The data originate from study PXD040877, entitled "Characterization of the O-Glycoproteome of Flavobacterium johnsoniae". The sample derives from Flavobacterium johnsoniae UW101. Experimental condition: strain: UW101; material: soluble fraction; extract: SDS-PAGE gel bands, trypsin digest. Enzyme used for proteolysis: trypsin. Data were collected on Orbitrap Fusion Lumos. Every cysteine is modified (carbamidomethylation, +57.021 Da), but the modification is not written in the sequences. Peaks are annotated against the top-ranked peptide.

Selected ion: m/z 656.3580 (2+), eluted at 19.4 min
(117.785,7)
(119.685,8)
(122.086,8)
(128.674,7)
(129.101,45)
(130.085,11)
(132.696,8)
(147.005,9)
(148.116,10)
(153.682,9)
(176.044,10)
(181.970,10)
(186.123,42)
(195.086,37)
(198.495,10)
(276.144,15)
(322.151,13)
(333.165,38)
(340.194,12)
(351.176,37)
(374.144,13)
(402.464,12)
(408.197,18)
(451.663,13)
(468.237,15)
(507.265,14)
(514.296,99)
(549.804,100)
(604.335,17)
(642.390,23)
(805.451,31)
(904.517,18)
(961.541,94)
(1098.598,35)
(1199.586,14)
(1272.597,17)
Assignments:
* 549.80 = y10++
* 514.30 = y5
* 961.54 = y9
* 129.10 = y1-H2O
* 186.12 = a2
* 333.17 = b3-H2O
* 195.09 = int. HG
* 351.18 = b3
* 1098.60 = y10
* 805.45 = y7
* 642.39 = y6
* 904.52 = y8
* 408.20 = b4
* 468.24 = b9-NH3++
* 507.27 = b5
* 130.09 = y1-NH3
Hits: {"NVHGVYKPGNVK": "very high, 99%"}
Modified residues: none
Theoretical neutral mass: 1310.7095 Da
Explained intensity: 75%
Bond coverage: 6 of 11
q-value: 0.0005
Observed mass: 1310.701 Da
Cleavage: one end was not made by the enzyme